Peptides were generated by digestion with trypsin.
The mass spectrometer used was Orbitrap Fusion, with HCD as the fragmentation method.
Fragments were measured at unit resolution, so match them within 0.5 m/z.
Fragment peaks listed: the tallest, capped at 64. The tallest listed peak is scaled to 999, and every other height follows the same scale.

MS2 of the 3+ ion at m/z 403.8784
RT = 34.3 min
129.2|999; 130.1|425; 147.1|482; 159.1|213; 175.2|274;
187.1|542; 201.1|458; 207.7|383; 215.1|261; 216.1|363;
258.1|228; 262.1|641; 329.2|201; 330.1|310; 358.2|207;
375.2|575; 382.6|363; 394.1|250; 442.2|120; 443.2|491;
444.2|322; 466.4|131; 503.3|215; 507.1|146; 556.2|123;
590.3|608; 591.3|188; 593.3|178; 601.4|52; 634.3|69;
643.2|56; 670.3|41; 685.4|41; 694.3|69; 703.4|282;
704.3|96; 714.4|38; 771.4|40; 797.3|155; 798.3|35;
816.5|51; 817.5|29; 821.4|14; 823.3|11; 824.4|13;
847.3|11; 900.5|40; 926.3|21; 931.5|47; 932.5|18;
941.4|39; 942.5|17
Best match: MM(+15.99)DLISKIDK
Chance of being right: 0.75
Alternatives: M(+15.99)MDLISKIDK (0.20)
Fragment annotation (first sequence):
129.2|999 y1-H2O+; 130.1|425 unassigned; 147.1|482 y1+; 159.1|213 unassigned; 175.2|274 unassigned;
187.1|542 unassigned; 201.1|458 unassigned; 207.7|383 unassigned; 215.1|261 unassigned; 216.1|363 unassigned;
258.1|228 unassigned; 262.1|641 y2+; 329.2|201 unassigned; 330.1|310 unassigned; 358.2|207 y3-NH3+;
375.2|575 y3+; 382.6|363 unassigned; 394.1|250 b3+; 442.2|120 unassigned; 443.2|491 unassigned;
444.2|322 unassigned; 466.4|131 y8++; 503.3|215 y4+; 507.1|146 b4+; 556.2|123 unassigned;
590.3|608 y5+; 591.3|188 y5+ iso1; 593.3|178 unassigned; 601.4|52 unassigned; 634.3|69 unassigned;
643.2|56 unassigned; 670.3|41 unassigned; 685.4|41 y6-H2O+; 694.3|69 unassigned; 703.4|282 y6+;
704.3|96 y6+ iso1; 714.4|38 unassigned; 771.4|40 unassigned; 797.3|155 unassigned; 798.3|35 unassigned;
816.5|51 y7+; 817.5|29 y7+ iso1; 821.4|14 unassigned; 823.3|11 unassigned; 824.4|13 unassigned;
847.3|11 unassigned; 900.5|40 unassigned; 926.3|21 unassigned; 931.5|47 y8+; 932.5|18 y8+ iso1;
941.4|39 unassigned; 942.5|17 unassigned